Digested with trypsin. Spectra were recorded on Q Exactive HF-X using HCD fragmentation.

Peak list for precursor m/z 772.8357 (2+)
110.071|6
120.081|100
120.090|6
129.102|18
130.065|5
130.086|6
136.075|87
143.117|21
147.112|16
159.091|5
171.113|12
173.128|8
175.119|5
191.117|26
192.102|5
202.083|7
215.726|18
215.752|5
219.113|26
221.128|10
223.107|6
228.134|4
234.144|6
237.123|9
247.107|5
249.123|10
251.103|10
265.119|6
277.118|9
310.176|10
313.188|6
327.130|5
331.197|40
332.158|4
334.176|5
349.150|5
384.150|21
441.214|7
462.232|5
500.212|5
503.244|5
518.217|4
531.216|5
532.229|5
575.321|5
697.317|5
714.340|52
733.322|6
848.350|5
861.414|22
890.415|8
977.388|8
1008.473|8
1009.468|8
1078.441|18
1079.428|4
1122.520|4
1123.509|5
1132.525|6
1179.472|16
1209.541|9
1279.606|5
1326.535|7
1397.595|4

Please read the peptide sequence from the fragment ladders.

Charge 2+ and m/z 772.8357 put the neutral mass of the precursor at 1543.657 Da.

The y series is read from the C-terminus and starts from water plus a proton (19.018):
y1 147.112: +128.094 = K
y2 310.176: +163.064 = Y
y3 441.214: +131.038 = M
y5 733.322: +292.108 = perhaps E + Y (order unknown)
y6 848.350: +115.028 = D
y7 977.388: +129.038 = E
y8 1078.441: +101.053 = T
y9 1179.472: +101.031 = T
y10 1326.535: +147.063 = F
Remainder from the last y ion to MH+: 218.13 = an unread stretch

b ions in order from the N-terminus, measured from a proton (1.007):
b2 219.113: +218.106 = perhaps A + F (order unknown)
b? 697.317: +478.204 = an unread stretch

Sequence with mass gaps: {218.106}FTTED{292.108}MYK.

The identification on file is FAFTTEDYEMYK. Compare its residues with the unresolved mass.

The gap of 218.106 is FA, calculated 218.106.
The gap of 292.108 is YE, calculated 292.106.
Calculated mass 1543.654 Da; observed 1543.657 Da.

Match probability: 99%
Matched peaks: 120.081 -> immonium F, 129.102 -> y1-H2O, 130.086 -> y1-NH3, 136.075 -> immonium Y, 147.112 -> y1, 191.117 -> a2, 219.113 -> b2, 221.128 -> internal FT-CO, 249.123 -> internal FT, 310.176 -> y2, 441.214 -> y3, 531.216 -> y8-NH3^2, 697.317 -> b6, 733.322 -> y5, 848.350 -> y6, 977.388 -> y7, 1078.441 -> y8, 1179.472 -> y9, 1326.535 -> y10, 1397.595 -> y11